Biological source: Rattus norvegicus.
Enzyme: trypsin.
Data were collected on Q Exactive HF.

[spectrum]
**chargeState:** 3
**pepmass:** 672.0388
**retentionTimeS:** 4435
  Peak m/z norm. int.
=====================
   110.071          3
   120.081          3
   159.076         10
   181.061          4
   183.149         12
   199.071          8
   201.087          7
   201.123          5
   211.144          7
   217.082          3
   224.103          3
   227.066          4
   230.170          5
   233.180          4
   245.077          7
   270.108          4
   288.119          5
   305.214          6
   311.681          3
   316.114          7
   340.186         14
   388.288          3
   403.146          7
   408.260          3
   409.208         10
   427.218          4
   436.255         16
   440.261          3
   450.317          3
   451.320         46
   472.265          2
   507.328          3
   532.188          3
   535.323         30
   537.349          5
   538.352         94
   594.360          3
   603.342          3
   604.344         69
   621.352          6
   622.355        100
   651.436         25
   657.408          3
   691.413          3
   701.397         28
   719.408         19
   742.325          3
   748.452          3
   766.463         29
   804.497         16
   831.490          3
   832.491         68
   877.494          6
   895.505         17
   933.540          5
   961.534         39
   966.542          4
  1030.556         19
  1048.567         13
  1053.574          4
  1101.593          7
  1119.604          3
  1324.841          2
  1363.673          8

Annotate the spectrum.
159.076: int(SA)
183.149: int(PI-CO)
199.071: int(ES-H2O)
201.087: int(AE)
201.123: int(LS)
211.144: int(PI)
217.082: int(ES)
227.066: int(ED-H2O)
245.077: int(ED)
270.108: int(ESA-H2O)
288.119: int(ESA)
305.214: tag ion
316.114: int(AED)
340.186: int(PIE)
403.146: int(SAED)
408.260: a1+
427.218: int(SPIE)
436.255: b1+
451.320: y1+
507.328: a2+
535.323: b2+
538.352: y2+
594.360: a3+
604.344: b3-H2O+
622.355: b3+
651.436: y3+
691.413: a4+
701.397: b4-H2O+
719.408: b4+
748.452: y4-H2O+
766.463: y4+
804.497: a5+
832.491: b5+
877.494: y5-H2O+
895.505: y5+
933.540: a6+
961.534: b6+
966.542: y6+
1030.556: b7-H2O+
1048.567: b7+
1053.574: y7+
1101.593: b8-H2O+
1119.604: b8+
1363.673: b10+

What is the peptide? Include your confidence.
(tmtpro)-MVSPIESAEDLSK(tmtpro) (prob. 99%)

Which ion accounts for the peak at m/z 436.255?
You are looking at b1+ at m/z 436.255, which corresponds to the first residue (M), charge 1+.

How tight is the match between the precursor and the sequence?
Calculation gives m/z 672.0389, hence an error of -0.2 ppm.